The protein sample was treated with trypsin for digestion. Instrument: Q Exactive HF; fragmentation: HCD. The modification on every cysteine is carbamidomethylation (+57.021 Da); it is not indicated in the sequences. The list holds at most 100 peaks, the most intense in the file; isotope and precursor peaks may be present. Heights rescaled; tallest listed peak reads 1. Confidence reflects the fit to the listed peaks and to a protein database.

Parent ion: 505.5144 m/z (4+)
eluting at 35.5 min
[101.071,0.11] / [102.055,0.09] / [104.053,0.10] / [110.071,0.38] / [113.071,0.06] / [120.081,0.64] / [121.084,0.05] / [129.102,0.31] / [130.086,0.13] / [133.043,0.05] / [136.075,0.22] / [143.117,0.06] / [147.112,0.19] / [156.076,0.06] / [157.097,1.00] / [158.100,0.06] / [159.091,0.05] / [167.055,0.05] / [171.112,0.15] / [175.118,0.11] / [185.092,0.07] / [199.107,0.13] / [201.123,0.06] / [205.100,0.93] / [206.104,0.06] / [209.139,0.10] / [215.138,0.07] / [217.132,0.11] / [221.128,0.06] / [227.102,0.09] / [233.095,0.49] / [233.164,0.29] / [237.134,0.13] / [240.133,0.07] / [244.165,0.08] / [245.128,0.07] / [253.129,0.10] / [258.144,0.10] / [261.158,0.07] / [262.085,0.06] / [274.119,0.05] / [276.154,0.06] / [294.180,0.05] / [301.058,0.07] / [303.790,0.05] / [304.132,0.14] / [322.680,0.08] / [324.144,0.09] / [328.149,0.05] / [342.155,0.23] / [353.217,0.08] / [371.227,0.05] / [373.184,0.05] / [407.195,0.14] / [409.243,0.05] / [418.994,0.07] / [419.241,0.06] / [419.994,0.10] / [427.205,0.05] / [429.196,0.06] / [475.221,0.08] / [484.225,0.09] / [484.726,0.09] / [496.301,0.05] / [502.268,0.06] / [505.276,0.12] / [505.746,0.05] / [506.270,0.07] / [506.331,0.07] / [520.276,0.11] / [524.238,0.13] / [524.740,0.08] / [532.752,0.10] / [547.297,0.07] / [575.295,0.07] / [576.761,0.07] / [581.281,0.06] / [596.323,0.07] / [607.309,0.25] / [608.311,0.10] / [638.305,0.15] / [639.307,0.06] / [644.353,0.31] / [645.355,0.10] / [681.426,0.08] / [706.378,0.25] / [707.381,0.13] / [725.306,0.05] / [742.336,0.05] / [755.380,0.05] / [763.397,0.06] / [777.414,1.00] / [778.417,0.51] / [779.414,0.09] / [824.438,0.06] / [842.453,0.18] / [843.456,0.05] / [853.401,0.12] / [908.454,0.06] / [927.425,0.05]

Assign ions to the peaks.
y1 +R 175.118; y3 +ML 419.241; y4 +Q 547.297; y5 +P 644.353; y5++ 322.680; y7 +PT 842.453; b2 +HV 237.134; b6 725.306; b7 +K 853.401; b7++ 427.205; b8++ +N 484.225; b9++ +P 532.752; y7-H2O 824.438; b8-H2O++ 475.221; b9-NH3++ 524.238; a2 209.139; Imm-Q 101.071; Imm-E 102.055; Imm-M 104.053; Imm-H 110.071; b8++ isotope 484.726; b9-NH3++ isotope 524.740; y5 isotope 645.355; y7 isotope 843.456

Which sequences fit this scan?
- HVETEEKNPLPTPQMLR	0.99